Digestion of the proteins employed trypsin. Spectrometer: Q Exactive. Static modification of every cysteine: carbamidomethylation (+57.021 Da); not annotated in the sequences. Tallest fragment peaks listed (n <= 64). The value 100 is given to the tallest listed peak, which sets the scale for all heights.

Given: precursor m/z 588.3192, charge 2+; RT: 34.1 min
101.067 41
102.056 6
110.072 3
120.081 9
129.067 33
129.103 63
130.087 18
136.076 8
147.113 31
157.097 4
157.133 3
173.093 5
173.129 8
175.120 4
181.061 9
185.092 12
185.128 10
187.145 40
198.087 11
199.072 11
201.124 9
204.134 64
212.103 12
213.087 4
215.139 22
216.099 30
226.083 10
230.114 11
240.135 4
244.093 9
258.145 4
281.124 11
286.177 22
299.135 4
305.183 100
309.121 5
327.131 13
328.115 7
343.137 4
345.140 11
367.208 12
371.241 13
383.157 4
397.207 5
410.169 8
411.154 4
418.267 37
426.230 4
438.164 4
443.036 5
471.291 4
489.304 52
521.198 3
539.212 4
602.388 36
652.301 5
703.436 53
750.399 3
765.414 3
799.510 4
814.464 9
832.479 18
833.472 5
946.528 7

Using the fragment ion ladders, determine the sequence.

Precursor m/z 588.3192 at 2+ works out to 1174.624 Da neutral mass.

The y ladder begins at 19.018 (water plus a proton) and is read from the C-terminus:
y1 147.113: +128.095 = K
y2 204.134: +57.021 = G
y3 305.183: +101.049 = T
y4 418.267: +113.084 = L/I
y5 489.304: +71.037 = A
y6 602.388: +113.084 = L/I
y7 703.436: +101.048 = T
y8 832.479: +129.043 = E
y9 946.528: +114.049 = N
From: last y ion; to: whole peptide (MH+); difference: 229.10 = a mass that would fit Q + T

Start at 1.007 (a proton) and follow the b series from the N-terminus:
b ion 129.067: +128.060 = a mass that would fit Q, or A + G
b ion 230.114: +101.047 = T

Combined: [128.060 Da]TNETLALTGK. These steps give only the mass of each gap. Any L could be I.

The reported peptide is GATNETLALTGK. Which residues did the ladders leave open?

128.060 Da is GA, whose residues add up to 128.059.
Peptide mass: 1174.619 Da (calculated).

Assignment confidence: 0.99
Explained peaks: 147.11 y1 +K | 204.13 y2 +G | 305.18 y3 +T | 418.27 y4 +L | 489.30 y5 +A | 602.39 y6 +L | 703.44 y7 +T | 832.48 y8 +E | 946.53 y9 +N | 129.07 b2 +GA | 230.11 b3 +T | 129.10 y1-H2O | 130.09 y1-NH3 | 471.29 y5-H2O | 814.46 y8-H2O | 212.10 b3-H2O | 327.13 b4-NH3 | 157.13 internal LA-CO | 173.09 internal AT | 185.13 internal LA | 187.15 internal TL-CO | 198.09 internal TN-H2O | 215.14 internal TL | 216.10 internal TN | 226.08 internal NE-H2O | 244.09 internal NE | 286.18 internal TLA | 345.14 internal TNE | 102.06 imm. E